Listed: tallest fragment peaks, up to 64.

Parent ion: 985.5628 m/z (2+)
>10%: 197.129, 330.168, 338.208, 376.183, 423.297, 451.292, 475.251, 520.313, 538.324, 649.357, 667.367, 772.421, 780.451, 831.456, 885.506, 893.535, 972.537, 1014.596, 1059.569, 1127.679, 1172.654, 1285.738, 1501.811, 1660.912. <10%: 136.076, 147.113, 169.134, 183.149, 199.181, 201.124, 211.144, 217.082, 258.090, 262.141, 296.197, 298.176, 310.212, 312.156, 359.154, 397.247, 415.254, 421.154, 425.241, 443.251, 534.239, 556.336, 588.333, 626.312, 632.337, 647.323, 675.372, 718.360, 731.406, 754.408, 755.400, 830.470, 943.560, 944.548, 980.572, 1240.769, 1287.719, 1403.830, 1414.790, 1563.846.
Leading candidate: Q(deam)IIISEIISSLPSIVNDK
Estimated confidence: probable
PTMs: deamidation on Q1
Elemental formula: C88H152N20O30
Calculated monoisotopic mass: 1969.0983 Da
Precursor mass error: +6.5 ppm
Source protein: Pumilio homolog 3 (PUM3, Q15397)
Order not fixed by the main ion series: Q1-I4
What each peak is: 147.113 y1, 183.149 LP-CO internal, 201.124 IS internal, 211.144 LP internal, 217.082 SE internal, 262.141 y2, 298.176 SLP internal, 312.156 ISE-H2O internal, 330.168 ISE internal, 338.208 b3-H2O, 359.154 y3-NH3, 376.183 y3, 397.247 PSIV internal, 443.251 IISE internal, 451.292 b4-H2O, 475.251 y4, 538.324 b5-H2O, 556.336 b5, 588.333 y5, 626.312 PSIVND internal, 667.367 b6-H2O, 675.372 y6, 754.408 y7-H2O, 755.400 y7-NH3, 772.421 y7, 780.451 b7-H2O, 885.506 y8, 893.535 b8-H2O, 972.537 y9, 980.572 b9-H2O, 1059.569 y10, 1172.654 y11, 1285.738 y12, 1414.790 y13, 1501.811 y14

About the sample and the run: The sample material stems from Homo sapiens. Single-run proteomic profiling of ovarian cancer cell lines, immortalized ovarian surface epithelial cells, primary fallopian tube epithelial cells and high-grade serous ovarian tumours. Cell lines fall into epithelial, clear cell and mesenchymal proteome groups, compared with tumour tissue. Protease for the digest: trypsin. The method of fragmentation was HCD.